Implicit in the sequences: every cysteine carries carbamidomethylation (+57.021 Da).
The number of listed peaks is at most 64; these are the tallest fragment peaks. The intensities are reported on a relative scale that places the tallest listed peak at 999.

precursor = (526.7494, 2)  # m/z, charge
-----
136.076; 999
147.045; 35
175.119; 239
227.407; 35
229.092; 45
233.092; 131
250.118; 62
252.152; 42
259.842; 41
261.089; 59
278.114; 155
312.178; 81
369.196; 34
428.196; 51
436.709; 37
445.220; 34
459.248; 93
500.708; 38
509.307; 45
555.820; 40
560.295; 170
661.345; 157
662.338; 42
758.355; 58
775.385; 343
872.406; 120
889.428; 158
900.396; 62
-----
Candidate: YNNTTFHR - 99%
Modifications: none
Chemical formula: C46H65N15O14
Monoisotopic mass: 1051.4835 Da
Mass error: +0.7 ppm
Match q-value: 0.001
From protein: Peptidyl-prolyl cis-trans isomerase A (ppiA, P0AFL5)
Measured neutral mass: 1051.484 Da
Specificity: one end was not made by the enzyme
Peak identities: 136.076 = Y immonium, 175.119 = y1, 229.092 = int NN, 250.118 = a2, 261.089 = b2-NH3, 278.114 = b2, 312.178 = y2, 436.709 = y7-NH3++, 445.220 = y7++, 459.248 = y3, 560.295 = y4, 661.345 = y5, 758.355 = y6-NH3, 775.385 = y6, 872.406 = y7-NH3, 889.428 = y7

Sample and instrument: The study covers Escherichia coli and Saccharomyces cerevisiae. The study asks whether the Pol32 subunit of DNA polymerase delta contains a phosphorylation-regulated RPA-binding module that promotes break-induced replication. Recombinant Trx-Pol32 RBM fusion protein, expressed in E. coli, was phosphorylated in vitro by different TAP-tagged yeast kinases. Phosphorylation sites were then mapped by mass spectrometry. Conditions of this sample: material: recombinant Trx-Pol32 RBM (aa 248-264) fusion protein expressed in E. coli; treatment: in vitro kinase reaction with TAP-tagged Cka2. The digest was prepared with trypsin. For these measurements the instrument was Orbitrap Exploris 480 and fragmentation was done by HCD.